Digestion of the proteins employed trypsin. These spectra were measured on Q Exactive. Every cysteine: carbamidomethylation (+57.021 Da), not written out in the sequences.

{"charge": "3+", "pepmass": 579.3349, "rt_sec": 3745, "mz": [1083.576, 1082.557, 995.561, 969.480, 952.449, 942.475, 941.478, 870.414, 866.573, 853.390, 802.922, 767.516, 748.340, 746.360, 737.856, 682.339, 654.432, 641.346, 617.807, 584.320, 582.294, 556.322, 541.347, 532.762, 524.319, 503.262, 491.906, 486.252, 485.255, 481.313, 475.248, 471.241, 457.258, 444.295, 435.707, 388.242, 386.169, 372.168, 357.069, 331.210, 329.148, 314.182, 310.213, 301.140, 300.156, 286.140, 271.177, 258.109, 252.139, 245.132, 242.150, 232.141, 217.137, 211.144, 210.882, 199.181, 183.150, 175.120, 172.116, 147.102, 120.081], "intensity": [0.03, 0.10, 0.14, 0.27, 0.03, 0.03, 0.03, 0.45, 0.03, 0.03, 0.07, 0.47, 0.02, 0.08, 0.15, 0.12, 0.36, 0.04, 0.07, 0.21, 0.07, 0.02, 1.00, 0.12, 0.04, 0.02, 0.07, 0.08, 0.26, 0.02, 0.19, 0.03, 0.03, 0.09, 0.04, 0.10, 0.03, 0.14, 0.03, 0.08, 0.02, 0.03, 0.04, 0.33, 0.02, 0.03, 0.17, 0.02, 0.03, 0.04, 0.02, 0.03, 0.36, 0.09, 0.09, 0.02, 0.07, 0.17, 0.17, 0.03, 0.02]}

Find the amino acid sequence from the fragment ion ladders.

Charge 3+ and m/z 579.3349 put the neutral mass of the precursor at 1734.983 Da.

With water plus a proton (19.018) as the starting point, the y ladder from the C-terminus reads:
y1 175.120: +156.102 = R
y2 232.141: +57.021 = G
y3 331.210: +99.069 = V
y4 444.295: +113.085 = L/I
y5 541.347: +97.052 = P
y6 654.432: +113.085 = L/I
y7 767.516: +113.084 = L/I
From the last y ion to the intact peptide (MH+): 968.47 = a stretch that the mass alone does not identify

b ladder, read from the N-terminal end, beginning with a proton (1.007):
b? 372.168: +371.161 = a stretch that the mass alone does not identify
b? 485.255: +113.087 = L/I
b? 584.320: +99.065 = V
b? 641.346: +57.026 = G
b? 870.414: +229.068 = tentatively D + N, order unknown
b? 969.480: +99.066 = V
b? 1082.557: +113.077 = L/I

These singly charged ions give only part of the sequence: <gap 371.161>LVG<gap 229.068>VLLPLVGR. L stands for leucine or isoleucine, which have the same mass.

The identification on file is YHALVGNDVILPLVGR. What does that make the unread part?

YHA weighs 371.159, for the gap of 371.161.
ND weighs 229.070, for the gap of 229.068.
The whole peptide comes to 1734.978 Da, against 1734.983 measured.

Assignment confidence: secure
Annotation:
175.120 → y1
232.141 → y2
331.210 → y3
444.295 → y4
541.347 → y5
271.177 → y5++
654.432 → y6
767.516 → y7
372.168 → b3
485.255 → b4
584.320 → b5
641.346 → b6
870.414 → b8
435.707 → b8++
969.480 → b9
1082.557 → b10
314.182 → y3-NH3
524.319 → y5-NH3
853.390 → b8-NH3
952.449 → b9-NH3
457.258 → a4
556.322 → a5
183.150 → internal-LP-CO
211.144 → internal-LP
310.213 → internal-PLV
329.148 → internal-NDV
386.169 → internal-VGND